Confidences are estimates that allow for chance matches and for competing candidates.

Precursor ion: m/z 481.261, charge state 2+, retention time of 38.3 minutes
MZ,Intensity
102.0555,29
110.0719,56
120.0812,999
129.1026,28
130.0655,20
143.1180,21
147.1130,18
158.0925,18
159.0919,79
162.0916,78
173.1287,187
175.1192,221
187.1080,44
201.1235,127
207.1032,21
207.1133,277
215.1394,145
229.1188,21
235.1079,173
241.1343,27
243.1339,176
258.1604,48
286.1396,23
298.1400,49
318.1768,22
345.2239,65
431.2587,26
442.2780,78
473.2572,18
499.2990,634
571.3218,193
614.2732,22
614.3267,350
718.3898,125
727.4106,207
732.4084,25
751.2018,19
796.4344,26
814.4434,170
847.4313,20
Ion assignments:
120.0812	F immonium
158.0925	y1-NH3
173.1287	internal SI-CO
175.1192	y1
201.1235	internal SI
207.1133	a2
229.1188	internal ID
235.1079	b2
286.1396	internal IDG
345.2239	y3
442.2780	y4
499.2990	y5
614.3267	y6
727.4106	y7
796.4344	y8-H2O
814.4434	y8
ID: FSIDGPGLR
How sure: 99%
Could also be: n/a
Mods: none | Elemental formula: C43H68N12O13 | Theoretical neutral mass: 960.5029 Da | Bonds covered: 7 of 8 | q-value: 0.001 | Measured neutral mass: 960.507 Da | Residues whose order the peaks leave open: G7-L8

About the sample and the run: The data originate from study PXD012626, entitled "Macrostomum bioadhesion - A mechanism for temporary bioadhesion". Origin (species): Macrostomum lignano. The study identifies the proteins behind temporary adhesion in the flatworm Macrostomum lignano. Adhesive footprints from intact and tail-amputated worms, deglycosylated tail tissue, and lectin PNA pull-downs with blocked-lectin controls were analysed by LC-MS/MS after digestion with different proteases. Experimental condition: strain: DV1; material: tail tissue; extract: deglycosylated. Protease: trypsin. Run on Q Exactive, fragmented with HCD.